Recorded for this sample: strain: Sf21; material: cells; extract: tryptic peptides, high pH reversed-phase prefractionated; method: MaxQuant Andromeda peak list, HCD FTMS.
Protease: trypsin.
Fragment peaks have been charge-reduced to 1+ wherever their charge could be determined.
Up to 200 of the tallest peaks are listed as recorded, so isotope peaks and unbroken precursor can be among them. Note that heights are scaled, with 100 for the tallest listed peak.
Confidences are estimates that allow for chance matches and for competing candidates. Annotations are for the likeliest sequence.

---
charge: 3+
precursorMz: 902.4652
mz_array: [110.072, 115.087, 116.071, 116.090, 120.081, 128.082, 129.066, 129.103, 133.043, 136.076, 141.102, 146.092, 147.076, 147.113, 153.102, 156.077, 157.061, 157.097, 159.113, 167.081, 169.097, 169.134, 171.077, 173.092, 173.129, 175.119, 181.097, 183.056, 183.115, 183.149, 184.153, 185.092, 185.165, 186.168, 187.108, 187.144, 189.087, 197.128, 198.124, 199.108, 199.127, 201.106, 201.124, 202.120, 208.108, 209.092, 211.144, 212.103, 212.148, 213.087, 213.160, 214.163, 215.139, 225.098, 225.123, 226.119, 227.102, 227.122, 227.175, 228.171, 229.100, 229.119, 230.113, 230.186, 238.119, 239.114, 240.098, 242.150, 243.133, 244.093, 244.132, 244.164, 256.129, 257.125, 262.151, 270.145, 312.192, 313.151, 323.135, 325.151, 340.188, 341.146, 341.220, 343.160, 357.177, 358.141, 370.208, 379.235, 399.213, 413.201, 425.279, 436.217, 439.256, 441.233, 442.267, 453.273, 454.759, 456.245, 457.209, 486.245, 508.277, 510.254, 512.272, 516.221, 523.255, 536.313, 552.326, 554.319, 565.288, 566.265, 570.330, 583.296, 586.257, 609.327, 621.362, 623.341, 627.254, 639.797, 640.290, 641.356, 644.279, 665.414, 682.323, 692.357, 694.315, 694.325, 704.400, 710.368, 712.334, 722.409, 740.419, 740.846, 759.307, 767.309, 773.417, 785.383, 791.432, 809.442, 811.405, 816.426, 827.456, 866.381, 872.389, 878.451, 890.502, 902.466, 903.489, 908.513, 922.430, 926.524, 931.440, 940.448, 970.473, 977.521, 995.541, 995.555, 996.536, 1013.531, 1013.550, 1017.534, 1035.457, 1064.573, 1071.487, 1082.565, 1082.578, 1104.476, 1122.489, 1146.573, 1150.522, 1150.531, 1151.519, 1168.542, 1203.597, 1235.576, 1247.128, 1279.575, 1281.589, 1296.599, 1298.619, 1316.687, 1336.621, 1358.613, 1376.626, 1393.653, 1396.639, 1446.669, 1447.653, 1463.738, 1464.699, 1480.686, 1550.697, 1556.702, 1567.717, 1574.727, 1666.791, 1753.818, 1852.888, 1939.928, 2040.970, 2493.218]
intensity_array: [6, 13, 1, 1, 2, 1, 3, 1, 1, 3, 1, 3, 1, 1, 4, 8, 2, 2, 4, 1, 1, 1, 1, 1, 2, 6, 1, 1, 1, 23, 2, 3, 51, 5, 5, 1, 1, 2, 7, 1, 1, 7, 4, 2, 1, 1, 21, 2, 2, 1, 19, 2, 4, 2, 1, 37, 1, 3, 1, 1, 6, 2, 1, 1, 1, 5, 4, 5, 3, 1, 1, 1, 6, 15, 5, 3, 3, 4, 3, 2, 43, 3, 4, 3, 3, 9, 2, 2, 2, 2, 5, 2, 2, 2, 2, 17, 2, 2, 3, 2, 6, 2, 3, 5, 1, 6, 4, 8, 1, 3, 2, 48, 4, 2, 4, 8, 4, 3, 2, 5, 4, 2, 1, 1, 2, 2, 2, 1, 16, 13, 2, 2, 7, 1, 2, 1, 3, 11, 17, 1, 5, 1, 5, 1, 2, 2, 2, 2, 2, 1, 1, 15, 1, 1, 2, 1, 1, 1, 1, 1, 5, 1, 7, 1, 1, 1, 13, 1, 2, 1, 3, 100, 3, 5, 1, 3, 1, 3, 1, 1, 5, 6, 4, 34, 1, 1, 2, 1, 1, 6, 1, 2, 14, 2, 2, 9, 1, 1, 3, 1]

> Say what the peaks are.
* 175.119 = y1
* 262.151 = y2
* 399.213 = y3
* 486.245 = y4
* 583.296 = y5
* 712.334 = y6
* 811.405 = y7
* 940.448 = y8
* 1071.487 = y9
* 1168.542 = y10
* 1296.599 = y11
* 1393.653 = y12
* 1480.686 = y13
* 740.846 = y13^2
* 1567.717 = y14
* 1666.791 = y15
* 1753.818 = y16
* 1852.888 = y17
* 1939.928 = y18
* 2040.970 = y19
* 2493.218 = y23
* 1247.128 = y23^2
* 213.160 = b2
* 565.288 = y5-18
* 566.265 = y5-17
* 694.325 = y6-18
* 922.430 = y8-18
* 1150.531 = y10-18
* 1151.519 = y10-17
* 1279.575 = y11-17
* 639.797 = y11-18^2
* 640.290 = y11-17^2
* 1376.626 = y12-17
* 1550.697 = y14-17
* 185.165 = a2
* 902.466 = parent^3
* 157.097 = internal SP-28
* 159.113 = internal SV-28
* 167.081 = internal SP-18
* 169.097 = internal SV-18
* 171.077 = internal TS-18
* 183.149 = internal IP-28
* 185.092 = internal SP
* 187.108 = internal SV
* 187.144 = internal IT-28
* 189.087 = internal TS
* 197.128 = internal IT-18
* 198.124 = internal PQ-28
* 199.108 = internal EP-28
* 201.106 = internal PM-28
* 201.124 = internal EV-28
* 209.092 = internal EP-18
* 211.144 = internal IP
* 215.139 = internal IT
* 225.098 = internal SH
* 225.123 = internal LE-18
* 226.119 = internal PQ
* 227.102 = internal EP
* 229.100 = internal PM
* 229.119 = internal EV
* 243.133 = internal LE
* 313.151 = internal SPQ
* 340.188 = internal PLE
* 358.141 = internal PME
* 413.201 = internal VEPS
* 453.273 = internal IPLE
* 457.209 = internal PMEV
* 554.319 = internal PLEIT
* 586.257 = internal PMEVE
* 682.323 = internal PQPMEV
* 110.072 = H immonium
* 184.153 = internal IP-28 iso1
* 186.168 = a2 iso1
* 199.127 = internal PQ-28 iso1
* 212.148 = internal IP iso1
* 214.163 = b2 iso1
* 227.122 = internal PQ iso1

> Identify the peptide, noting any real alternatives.
#1 VIPLEITSVSVSSPQPMEVEPSHSR (prob. 0.99)

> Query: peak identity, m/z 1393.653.
Peak m/z 1393.653 -> y12: the last 12 residues (PQPMEVEPSHSR), charge 1+.

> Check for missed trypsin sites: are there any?
Missed sites: 0.

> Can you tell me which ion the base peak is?
The ion y10 gives the peak at m/z 1168.542; it corresponds to the last 10 residues (PMEVEPSHSR), charge 1+.